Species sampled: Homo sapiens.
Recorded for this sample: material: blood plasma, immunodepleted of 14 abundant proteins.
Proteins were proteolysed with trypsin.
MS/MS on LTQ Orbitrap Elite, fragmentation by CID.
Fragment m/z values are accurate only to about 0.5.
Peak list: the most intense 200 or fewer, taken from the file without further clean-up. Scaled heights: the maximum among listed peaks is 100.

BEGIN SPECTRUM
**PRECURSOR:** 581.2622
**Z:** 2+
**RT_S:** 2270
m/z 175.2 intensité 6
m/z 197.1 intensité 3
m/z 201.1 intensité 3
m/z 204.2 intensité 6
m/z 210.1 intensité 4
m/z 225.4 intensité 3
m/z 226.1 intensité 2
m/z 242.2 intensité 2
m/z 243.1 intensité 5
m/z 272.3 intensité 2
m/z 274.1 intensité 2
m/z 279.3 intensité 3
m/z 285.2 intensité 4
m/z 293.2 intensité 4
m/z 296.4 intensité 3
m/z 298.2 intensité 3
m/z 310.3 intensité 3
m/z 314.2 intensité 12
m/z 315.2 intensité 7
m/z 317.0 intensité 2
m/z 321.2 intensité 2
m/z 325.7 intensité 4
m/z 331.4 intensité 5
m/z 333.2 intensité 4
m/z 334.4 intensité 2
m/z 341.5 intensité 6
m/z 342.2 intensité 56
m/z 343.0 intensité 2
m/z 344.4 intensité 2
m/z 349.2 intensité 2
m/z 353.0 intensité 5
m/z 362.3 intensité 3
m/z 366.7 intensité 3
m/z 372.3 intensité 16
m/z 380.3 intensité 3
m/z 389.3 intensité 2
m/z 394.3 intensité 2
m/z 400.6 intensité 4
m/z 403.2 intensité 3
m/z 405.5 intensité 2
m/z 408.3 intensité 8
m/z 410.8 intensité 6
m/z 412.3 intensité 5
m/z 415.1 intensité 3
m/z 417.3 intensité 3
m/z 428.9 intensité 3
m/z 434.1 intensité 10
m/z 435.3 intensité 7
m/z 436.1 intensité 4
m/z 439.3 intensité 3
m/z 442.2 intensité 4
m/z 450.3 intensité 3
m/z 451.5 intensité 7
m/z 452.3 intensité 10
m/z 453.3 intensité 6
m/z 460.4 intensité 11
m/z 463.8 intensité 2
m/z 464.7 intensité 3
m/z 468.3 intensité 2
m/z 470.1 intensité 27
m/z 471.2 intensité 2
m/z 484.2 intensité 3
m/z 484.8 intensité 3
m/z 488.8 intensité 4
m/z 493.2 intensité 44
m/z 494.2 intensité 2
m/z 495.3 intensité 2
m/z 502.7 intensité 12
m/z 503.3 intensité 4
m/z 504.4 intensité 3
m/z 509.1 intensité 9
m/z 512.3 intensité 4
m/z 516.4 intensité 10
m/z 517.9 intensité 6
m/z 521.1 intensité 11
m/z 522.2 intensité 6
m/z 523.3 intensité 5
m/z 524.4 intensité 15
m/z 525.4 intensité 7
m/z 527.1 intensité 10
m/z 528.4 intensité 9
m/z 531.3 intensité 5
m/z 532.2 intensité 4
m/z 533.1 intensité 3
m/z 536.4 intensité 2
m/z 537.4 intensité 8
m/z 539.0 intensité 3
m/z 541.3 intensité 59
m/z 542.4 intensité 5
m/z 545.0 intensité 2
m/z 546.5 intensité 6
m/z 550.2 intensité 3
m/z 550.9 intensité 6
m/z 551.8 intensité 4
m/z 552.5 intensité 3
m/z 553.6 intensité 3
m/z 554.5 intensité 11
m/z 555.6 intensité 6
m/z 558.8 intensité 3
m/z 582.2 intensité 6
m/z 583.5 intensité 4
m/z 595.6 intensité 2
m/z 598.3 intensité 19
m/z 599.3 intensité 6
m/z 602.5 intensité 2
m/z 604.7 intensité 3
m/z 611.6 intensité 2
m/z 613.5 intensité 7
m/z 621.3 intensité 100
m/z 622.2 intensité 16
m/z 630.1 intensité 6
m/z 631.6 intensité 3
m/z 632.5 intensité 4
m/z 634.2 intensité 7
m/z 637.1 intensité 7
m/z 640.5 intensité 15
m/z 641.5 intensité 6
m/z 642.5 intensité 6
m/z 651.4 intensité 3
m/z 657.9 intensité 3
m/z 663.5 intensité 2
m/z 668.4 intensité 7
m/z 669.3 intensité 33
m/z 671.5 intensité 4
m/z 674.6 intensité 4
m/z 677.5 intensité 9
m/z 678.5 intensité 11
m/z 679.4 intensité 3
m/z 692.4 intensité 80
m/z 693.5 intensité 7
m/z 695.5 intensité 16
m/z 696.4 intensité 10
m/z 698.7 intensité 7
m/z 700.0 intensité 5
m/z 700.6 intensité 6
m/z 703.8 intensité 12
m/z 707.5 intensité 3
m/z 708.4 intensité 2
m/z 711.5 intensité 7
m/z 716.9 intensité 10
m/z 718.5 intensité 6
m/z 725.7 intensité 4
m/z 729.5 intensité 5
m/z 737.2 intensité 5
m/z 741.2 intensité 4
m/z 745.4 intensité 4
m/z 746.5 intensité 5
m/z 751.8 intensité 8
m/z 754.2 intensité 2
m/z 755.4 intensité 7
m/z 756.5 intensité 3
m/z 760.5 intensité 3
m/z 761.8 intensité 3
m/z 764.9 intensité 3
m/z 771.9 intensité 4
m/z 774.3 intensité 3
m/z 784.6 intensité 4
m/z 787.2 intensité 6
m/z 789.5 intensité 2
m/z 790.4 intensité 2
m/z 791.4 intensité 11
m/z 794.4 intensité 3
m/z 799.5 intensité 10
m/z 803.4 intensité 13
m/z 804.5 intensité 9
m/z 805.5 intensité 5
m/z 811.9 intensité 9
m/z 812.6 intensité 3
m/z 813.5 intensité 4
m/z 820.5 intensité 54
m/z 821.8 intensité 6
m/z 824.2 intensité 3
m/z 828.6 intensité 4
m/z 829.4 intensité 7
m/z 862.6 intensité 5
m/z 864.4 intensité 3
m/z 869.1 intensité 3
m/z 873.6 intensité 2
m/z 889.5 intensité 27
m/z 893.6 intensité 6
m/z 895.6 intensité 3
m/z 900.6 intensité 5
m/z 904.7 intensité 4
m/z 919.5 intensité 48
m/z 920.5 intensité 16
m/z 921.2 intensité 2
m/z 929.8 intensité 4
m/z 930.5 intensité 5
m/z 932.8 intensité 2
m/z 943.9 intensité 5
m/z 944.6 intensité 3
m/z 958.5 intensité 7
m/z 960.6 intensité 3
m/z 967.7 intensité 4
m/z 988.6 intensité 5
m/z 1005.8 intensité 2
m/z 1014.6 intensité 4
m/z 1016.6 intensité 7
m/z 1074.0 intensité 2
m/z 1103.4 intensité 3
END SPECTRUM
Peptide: (+27.99)-VDVQAGAC(+57.02)EGK (prob. 0.85); or another sequence or form (prob. 0.15)
Formula: C46H76N14O19S | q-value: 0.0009 | Neutral mass: 1160.510 Da
Identified fragments: 204.2 is y2 | 333.2 is y3 | 493.2 is y4 | 621.3 is y6 | 692.4 is y7 | 820.5 is y8 | 919.5 is y9 | 460.4 is y9^2+ | 342.2 is b3 | 470.1 is b4 | 541.3 is b5 | 598.3 is b6 | 669.3 is b7 | 829.4 is b8 | 958.5 is b9 | 803.4 is y8-NH3 | 452.3 is b4-H2O | 651.4 is b7-H2O | 314.2 is a3 | 471.2 is b4 isotope | 494.2 is y4 isotope | 542.4 is b5 isotope | 599.3 is b6 isotope | 622.2 is y6 isotope | 693.5 is y7 isotope | 920.5 is y9 isotope